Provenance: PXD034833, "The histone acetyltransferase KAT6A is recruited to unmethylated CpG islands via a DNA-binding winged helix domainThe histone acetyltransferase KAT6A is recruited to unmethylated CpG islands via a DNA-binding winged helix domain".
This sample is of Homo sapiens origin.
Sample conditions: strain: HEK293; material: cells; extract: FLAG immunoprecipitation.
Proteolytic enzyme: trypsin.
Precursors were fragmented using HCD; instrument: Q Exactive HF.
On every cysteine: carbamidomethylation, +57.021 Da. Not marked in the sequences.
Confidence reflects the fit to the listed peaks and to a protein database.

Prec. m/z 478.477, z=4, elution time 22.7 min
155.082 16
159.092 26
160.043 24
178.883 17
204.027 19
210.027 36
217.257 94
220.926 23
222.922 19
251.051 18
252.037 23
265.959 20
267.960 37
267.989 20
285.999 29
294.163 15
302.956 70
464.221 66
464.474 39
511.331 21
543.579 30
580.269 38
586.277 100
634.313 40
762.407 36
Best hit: GPGDGGNRDHWKESDRK
Reliability: toss-up, 60%
Close rivals: none
Peak labels: 634.313 y5; 762.407 y6; 586.277 y15+++; 464.221 y16++++; 155.082 b2; 159.092 Imm-W; 464.474 y16++++ isotope